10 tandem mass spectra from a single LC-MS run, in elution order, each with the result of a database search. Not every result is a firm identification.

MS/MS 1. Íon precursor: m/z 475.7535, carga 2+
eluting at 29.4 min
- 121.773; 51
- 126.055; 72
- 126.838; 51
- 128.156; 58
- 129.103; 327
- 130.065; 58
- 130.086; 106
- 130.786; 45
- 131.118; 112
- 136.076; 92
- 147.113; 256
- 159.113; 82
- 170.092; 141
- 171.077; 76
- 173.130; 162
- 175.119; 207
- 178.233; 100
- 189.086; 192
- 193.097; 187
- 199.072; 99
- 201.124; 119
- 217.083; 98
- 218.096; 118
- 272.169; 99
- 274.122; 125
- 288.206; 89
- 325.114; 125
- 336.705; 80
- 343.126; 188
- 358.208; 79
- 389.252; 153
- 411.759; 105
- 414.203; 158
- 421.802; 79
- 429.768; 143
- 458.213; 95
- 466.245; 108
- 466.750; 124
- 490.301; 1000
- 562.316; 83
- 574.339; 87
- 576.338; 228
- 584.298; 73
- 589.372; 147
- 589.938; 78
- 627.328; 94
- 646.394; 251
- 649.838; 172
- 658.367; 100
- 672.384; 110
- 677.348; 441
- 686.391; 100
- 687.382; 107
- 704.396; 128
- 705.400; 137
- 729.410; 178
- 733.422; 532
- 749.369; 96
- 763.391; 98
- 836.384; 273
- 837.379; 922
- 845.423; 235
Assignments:
175.119,y1
288.206,y2
389.252,y3
490.301,y4
589.372,y5
646.394,y6
733.422,y7
217.083,b2
358.208,y7-H2O²⁺
199.072,b2-H2O
343.126,b4-H2O
189.086,a2
466.245,prec-H2O²⁺
466.750,prec-H2O²⁺ 13C
Putative peptide: ESSGVTTLR picked at isotope +1 (confidence 99%)
Molecular formula: C38H68N12O16
Calculated mass: 948.4876 Da
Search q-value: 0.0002
Protein's organism: Mus musculus
Order not fixed by the main ion series: E1-S2

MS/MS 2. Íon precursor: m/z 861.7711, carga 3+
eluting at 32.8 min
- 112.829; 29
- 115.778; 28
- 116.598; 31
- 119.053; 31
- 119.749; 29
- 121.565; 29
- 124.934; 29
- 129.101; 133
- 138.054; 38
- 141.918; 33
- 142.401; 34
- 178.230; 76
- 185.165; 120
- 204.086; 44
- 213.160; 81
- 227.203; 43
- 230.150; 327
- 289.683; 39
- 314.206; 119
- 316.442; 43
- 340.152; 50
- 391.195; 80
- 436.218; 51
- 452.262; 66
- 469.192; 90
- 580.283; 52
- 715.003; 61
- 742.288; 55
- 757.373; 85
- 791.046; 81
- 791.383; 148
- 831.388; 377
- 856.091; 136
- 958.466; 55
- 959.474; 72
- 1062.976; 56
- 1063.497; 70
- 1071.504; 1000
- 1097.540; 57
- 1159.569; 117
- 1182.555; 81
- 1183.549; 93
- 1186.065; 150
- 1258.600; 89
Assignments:
391.195,y3
831.388,y7
959.474,y8
1159.569,y10
580.283,y10²⁺
958.466,y17²⁺
1071.504,y19²⁺
757.373,y20³⁺
1186.065,y21²⁺
213.160,b2
314.206,b3
1062.976,y19-NH3²⁺
185.165,a2
856.091,prec-NH3³⁺
230.150,internal-TK
Putative peptide: VITKPEGQEQSQVAEKPVEDESR (confidence 90%)
Molecular formula: C108H179N31O42
Calculated mass: 2582.2824 Da
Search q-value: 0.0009
Protein's organism: Bos taurus
Order not fixed by the main ion series: V1-I2, P5-E6, G7-V13, A14-E15, P17-D20, E21-R23

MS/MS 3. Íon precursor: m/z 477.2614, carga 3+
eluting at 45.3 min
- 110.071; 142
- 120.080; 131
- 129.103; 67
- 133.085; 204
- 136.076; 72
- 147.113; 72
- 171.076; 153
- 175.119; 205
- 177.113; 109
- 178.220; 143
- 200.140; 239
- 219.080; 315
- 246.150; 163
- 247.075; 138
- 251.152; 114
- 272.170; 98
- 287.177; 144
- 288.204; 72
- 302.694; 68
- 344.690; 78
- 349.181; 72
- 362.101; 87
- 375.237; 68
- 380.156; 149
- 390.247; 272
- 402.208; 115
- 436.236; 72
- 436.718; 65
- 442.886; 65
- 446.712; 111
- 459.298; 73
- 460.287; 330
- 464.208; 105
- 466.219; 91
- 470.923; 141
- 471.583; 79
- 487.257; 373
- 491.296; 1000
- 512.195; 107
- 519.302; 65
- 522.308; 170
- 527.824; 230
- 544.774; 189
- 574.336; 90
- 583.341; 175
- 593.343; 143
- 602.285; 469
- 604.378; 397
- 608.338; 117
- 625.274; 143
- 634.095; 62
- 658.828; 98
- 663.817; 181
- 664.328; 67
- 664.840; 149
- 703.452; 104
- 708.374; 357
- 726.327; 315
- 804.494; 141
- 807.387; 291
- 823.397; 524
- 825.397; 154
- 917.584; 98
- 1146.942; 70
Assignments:
175.119,y1
390.247,y3
491.296,y4
246.150,y4²⁺
604.378,y5
302.694,y5²⁺
703.452,y6
804.494,y7
917.584,y8
459.298,y8²⁺
527.824,y9²⁺
247.075,b2
512.195,b4
625.274,b5
726.327,b6
825.397,b7
519.302,y9-NH3²⁺
583.341,y10-NH3²⁺
807.387,b7-H2O
219.080,a2
470.923,prec-H2O³⁺
251.152,internal-HL
110.071,immonium H
Putative peptide: DMQHLTVLTSKR picked at isotope +1 (confidence 99%)
Molecular formula: C60H105N19O19S
Calculated mass: 1427.7555 Da
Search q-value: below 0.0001
Protein's organism: Mus musculus
Order not fixed by the main ion series: D1-M2, S10-K11

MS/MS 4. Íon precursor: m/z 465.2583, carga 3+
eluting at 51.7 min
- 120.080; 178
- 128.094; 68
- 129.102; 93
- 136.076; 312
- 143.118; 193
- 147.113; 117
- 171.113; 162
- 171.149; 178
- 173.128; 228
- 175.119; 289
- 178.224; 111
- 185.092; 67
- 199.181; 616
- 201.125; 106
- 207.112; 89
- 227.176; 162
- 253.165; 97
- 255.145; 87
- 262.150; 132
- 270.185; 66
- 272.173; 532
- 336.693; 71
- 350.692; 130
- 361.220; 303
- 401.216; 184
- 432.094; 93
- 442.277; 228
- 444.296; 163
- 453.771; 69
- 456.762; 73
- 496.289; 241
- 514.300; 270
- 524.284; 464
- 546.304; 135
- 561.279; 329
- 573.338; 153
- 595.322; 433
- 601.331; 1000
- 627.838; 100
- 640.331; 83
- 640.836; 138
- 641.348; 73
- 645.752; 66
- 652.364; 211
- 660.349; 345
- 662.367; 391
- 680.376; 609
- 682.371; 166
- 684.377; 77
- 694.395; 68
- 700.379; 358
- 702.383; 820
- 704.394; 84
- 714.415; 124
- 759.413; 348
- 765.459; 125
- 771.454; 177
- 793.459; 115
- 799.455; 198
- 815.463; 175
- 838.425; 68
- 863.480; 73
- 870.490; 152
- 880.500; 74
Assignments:
175.119,y1
262.150,y2
361.220,y3
524.284,y4
595.322,y5
694.395,y6
838.425,y8
546.304,y10²⁺
627.838,y11²⁺
700.379,b6
350.692,b6²⁺
799.455,b7
870.490,b8
682.371,b6-H2O
601.331,b11-H2O²⁺
771.454,a7
136.076,immonium Y
Putative peptide: (+26)-LYRPGSVAYVSR (confidence 75%) or anything else (confidence 25%)

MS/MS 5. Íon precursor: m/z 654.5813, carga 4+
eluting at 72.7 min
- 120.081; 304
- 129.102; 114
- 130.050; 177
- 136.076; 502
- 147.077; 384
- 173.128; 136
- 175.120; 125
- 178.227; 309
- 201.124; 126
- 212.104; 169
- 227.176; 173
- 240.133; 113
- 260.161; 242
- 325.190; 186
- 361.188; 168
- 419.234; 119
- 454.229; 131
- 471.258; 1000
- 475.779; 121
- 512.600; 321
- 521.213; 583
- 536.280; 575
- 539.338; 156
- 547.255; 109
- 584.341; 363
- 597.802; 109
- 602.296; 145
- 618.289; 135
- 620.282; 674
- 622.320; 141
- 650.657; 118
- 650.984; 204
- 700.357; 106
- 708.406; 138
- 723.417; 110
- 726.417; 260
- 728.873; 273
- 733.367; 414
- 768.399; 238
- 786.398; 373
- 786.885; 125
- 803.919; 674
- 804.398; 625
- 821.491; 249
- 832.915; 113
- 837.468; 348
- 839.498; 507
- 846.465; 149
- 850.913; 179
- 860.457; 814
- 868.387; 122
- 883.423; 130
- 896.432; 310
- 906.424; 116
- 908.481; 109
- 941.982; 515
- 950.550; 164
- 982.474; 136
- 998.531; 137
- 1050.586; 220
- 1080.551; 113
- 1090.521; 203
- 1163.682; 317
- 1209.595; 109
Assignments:
175.120,y1
361.188,y3
521.213,y4
620.282,y5
733.367,y6
896.432,y7
1080.551,y9
1209.595,y10
597.802,b10²⁺
768.399,b13²⁺
512.600,b13³⁺
803.919,b14²⁺
536.280,b14³⁺
860.457,b15²⁺
941.982,b16²⁺
998.531,b17²⁺
120.081,immonium F
136.076,immonium Y
Putative peptide: FVKQHLC(cam)GSHLVEALYLVC(cam)GER (confidence 90%)
Molecular formula: C116H183N33O32S2
Calculated mass: 2614.3148 Da
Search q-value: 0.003
Protein's organism: Mus musculus
Order not fixed by the main ion series: F1-H10, L11-V12, G20-E21

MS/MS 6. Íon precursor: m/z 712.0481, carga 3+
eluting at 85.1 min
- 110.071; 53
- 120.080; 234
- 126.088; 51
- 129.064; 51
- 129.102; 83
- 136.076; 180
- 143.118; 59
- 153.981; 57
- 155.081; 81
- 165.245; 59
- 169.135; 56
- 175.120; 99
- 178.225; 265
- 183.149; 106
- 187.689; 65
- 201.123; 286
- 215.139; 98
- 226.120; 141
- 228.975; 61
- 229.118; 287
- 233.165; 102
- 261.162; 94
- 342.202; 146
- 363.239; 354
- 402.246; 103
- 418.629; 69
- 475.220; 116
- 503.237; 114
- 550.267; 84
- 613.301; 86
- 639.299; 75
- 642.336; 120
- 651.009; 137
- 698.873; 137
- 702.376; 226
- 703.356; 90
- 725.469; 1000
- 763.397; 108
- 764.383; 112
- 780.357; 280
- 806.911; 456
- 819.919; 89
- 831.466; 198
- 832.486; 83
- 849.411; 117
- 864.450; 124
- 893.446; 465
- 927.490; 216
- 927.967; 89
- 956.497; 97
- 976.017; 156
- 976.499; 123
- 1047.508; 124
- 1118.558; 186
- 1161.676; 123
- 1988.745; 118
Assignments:
175.120,y1
402.246,y3
725.469,y6
363.239,y6²⁺
229.118,b2
342.202,b3
201.123,a2
136.076,immonium Y
Putative peptide: DLIYDATASGSGSGLPLLVQR picked at isotope +1 (confidence 90%)
Molecular formula: C93H153N25O32
Calculated mass: 2132.1113 Da
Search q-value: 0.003
Protein's organism: Mus musculus
Order not fixed by the main ion series: D1-L2, Y4-L15, P16-L18, V19-Q20

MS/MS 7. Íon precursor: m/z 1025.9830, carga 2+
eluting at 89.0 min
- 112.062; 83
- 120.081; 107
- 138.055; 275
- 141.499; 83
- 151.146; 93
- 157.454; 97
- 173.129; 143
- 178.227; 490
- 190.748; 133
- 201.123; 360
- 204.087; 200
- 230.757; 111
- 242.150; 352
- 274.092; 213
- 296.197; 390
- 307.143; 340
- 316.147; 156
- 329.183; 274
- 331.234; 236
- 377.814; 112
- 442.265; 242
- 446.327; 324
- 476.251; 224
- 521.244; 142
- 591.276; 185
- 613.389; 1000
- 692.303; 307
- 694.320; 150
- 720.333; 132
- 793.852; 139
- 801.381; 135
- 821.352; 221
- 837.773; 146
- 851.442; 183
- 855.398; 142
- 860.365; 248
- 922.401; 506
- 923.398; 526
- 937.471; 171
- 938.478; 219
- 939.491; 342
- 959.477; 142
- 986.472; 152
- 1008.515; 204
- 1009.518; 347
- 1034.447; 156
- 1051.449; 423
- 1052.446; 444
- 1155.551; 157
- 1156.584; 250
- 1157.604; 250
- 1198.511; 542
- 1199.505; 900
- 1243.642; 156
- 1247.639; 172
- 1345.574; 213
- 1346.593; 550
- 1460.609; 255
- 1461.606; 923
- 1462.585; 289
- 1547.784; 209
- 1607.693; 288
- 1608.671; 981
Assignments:
307.143,y2
521.244,y4
692.303,y6
821.352,y7
922.401,y8
1051.449,y9
1198.511,y10
1345.574,y11
1460.609,y12
1607.693,y13
201.123,b2
442.265,b4
851.442,b7
296.197,b3-H2O
173.129,a2
329.183,internal-SLQ
476.251,internal-SLQF
120.081,immonium F
923.398,y8 13C
1052.446,y9 13C
1199.505,y10 13C
1461.606,y12 13C
Putative peptide: ISLQFDFFETEGNDVC(cam)K picked at isotope +2 (confidence 90%)
Molecular formula: C91H133N21O31S
Calculated mass: 2047.9197 Da
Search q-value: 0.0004
Protein's organism: Mus musculus
Order not fixed by the main ion series: I1-S2, L3-Q4, G12-N13, D14-V15, C16-K17

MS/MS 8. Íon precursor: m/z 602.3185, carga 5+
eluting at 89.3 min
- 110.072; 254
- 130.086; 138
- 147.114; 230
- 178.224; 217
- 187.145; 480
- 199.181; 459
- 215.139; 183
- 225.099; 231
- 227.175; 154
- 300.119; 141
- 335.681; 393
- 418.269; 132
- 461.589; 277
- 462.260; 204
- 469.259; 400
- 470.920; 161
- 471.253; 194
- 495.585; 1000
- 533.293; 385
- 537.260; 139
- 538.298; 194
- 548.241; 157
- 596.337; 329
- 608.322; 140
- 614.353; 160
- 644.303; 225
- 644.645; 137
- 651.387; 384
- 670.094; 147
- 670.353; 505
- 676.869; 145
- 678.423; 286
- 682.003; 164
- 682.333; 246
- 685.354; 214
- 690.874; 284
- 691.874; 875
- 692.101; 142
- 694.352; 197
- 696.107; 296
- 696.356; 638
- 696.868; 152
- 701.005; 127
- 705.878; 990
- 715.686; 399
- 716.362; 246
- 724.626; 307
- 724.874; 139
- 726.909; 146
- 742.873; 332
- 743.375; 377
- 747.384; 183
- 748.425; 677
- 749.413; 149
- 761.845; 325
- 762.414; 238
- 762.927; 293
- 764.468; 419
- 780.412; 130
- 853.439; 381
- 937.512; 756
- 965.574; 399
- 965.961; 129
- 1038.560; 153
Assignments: no ion series assigned
Putative peptide: unidentified

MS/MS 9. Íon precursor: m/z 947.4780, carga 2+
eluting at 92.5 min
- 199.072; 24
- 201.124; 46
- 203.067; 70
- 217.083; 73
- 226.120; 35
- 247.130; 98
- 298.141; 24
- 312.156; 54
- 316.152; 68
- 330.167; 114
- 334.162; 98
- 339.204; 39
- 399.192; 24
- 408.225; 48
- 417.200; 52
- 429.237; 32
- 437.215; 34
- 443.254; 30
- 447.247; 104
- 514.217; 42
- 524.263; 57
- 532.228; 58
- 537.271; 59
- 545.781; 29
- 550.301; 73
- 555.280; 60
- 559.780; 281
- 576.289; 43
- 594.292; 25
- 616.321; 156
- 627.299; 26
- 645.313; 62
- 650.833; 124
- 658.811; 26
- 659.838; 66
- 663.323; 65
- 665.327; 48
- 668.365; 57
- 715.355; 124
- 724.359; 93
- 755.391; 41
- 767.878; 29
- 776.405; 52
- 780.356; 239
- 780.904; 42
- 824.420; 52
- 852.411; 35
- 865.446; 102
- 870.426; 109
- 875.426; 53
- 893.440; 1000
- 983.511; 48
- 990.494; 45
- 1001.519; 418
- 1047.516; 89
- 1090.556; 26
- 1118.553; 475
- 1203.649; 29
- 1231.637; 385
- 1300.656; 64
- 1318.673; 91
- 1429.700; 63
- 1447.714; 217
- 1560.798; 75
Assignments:
247.130,y2
334.162,y3
447.247,y4
576.289,y5
663.323,y6
776.405,y7
1001.519,y10
437.215,b4
550.301,b5
665.327,b6
780.356,b7
893.440,b8
990.494,b9
1047.516,b10
524.263,b10²⁺
1118.553,b11
559.780,b11²⁺
1231.637,b12
616.321,b12²⁺
1318.673,b13
659.838,b13²⁺
1447.714,b14
724.359,b14²⁺
1560.798,b15
780.904,b15²⁺
824.420,b16²⁺
316.152,y3-H2O
429.237,y4-H2O
645.313,y6-H2O
983.511,y10-H2O
875.426,b8-H2O
1300.656,b13-H2O
650.833,b13-H2O²⁺
1429.700,b14-H2O
715.355,b14-H2O²⁺
865.446,a8
1090.556,a11
1203.649,a12
199.072,internal-SE-H2O
201.124,internal-LS
203.067,internal-SD
217.083,internal-SE
226.120,internal-PGA
312.156,internal-LSE-H2O
330.167,internal-LSE
339.204,internal-LPGA
417.200,internal-SELS
443.254,internal-LSEL
555.280,internal-PGALSE
Putative peptide: AVEHLDDLPGALSELSDL (confidence 99%)
Molecular formula: C82H132N20O31
Calculated mass: 1892.9367 Da
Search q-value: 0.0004
Protein's organism: Bos taurus
Order not fixed by the main ion series: A1-H4, D17-L18

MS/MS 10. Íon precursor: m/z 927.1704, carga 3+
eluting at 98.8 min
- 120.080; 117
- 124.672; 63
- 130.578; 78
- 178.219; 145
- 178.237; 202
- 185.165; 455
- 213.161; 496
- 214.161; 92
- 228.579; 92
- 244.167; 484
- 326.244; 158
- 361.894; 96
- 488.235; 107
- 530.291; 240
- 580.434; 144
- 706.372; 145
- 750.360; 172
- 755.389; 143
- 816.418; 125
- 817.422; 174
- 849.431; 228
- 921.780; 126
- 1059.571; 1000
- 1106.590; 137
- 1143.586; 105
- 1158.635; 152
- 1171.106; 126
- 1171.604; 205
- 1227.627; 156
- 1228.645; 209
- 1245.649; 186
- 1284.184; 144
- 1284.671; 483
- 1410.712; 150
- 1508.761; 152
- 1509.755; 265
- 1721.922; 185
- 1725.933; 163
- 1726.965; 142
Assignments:
244.167,y2
488.235,y4
750.360,y6
849.431,y7
1059.571,y9
530.291,y9²⁺
1158.635,y10
1725.933,y15
1227.627,y21²⁺
1284.184,y22²⁺
213.161,b2
326.244,b3
1508.761,b13
185.165,a2
120.080,immonium F
1509.755,b13 13C
Putative peptide: IVLLDESFHPLN(deam)ELVPLVYVEDPK (confidence 85%) or anything else (confidence 15%)
Molecular formula: C131H203N27O39
Calculated mass: 2778.4732 Da
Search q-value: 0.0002
Protein's organism: Bos taurus
Order not fixed by the main ion series: I1-V2, L4-H9, P10-E13, P16-L17, Y19-V20, E21-D22, P23-K24

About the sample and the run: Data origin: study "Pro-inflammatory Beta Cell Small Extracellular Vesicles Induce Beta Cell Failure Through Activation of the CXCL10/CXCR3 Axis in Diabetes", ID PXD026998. The sample material stems from Mus musculus. Recorded for this sample: strain: MIN6; material: small extracellular vesicles from beta cells. Digestion was done with trypsin. The instrument was Orbitrap Fusion Lumos, and the fragmentation method was HCD.